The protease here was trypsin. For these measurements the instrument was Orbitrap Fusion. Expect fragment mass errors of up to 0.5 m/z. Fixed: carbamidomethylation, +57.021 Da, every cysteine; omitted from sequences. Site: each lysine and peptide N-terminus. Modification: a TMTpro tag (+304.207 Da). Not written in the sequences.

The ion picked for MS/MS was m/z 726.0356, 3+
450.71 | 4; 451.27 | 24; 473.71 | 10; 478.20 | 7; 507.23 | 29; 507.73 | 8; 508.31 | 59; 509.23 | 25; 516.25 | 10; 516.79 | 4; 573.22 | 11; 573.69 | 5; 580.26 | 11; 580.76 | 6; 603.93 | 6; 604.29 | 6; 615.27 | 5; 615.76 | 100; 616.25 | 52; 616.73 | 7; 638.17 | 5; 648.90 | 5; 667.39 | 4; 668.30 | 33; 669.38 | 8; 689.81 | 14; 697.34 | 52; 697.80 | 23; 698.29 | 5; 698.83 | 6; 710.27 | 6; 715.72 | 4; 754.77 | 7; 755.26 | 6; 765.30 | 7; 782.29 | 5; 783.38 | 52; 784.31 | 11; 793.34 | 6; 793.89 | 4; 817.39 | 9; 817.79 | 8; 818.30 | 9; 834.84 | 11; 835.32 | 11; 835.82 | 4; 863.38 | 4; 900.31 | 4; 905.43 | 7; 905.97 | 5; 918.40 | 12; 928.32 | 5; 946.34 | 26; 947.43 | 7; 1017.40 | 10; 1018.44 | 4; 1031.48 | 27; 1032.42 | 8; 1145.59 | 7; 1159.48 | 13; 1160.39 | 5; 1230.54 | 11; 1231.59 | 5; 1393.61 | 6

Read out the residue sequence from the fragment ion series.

The precursor at m/z 726.0356, charge 3+, has a neutral mass of 2175.085 Da.

y ions: C-terminus first, starting mass water plus a proton (19.018):
y1 451.27: +432.25 = K(+304.21)
y2 508.31: +57.04 = G
y3 668.30: +159.99 = C(+57.02)
y4 783.38: +115.08 = D
y5 946.34: +162.96 = Y
y6 1017.40: +71.06 = A
y7 1145.59: +128.19 = Q
Remaining mass between the last y ion and MH+: 1030.50 = a gap of unknown composition

Starting from a proton (1.007), the b series reads from the N-terminus:
b? 817.39: +816.38 = a gap of unknown composition
b? 918.40: +101.01 = T
b? 1031.48: +113.08 = L/I
b? 1159.48: +128.00 = Q
b? 1230.54: +71.06 = A
b? 1393.61: +163.07 = Y

Result: (816.38 Da)TLQAYDCGK, incomplete where a mass is shown. I and L are not distinguished.

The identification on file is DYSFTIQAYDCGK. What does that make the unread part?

816.38 = (+304.21)-DYSF (calculated 816.398)
Its calculated mass is 2175.080 Da, and the precursor gives 2175.085.

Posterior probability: 99%
Explained peaks: {"b8++": 615.76, "y2": 508.31, "b9++": 697.34, "y4": 783.38, "y3": 668.30, "b6-H2O++": 507.23, "b6": 1031.48, "y5": 946.34, "y1": 451.27, "b7": 1159.48, "b5": 918.40, "b7++": 580.26, "b11++": 835.32, "y7++": 573.22, "y4 isotope": 784.31, "b8": 1230.54, "y6": 1017.40, "y5++": 473.71, "b6++": 516.25, "b4": 817.39, "b6 isotope": 1032.42, "y3 isotope": 669.38, "y7": 1145.59, "y4-H2O": 765.30, "b10++": 754.77, "y5 isotope": 947.43, "b9": 1393.61, "b7 isotope": 1160.39, "b8 isotope": 1231.59, "y5-H2O": 928.32, "b12++": 863.38, "y6 isotope": 1018.44, "b5-H2O": 900.31}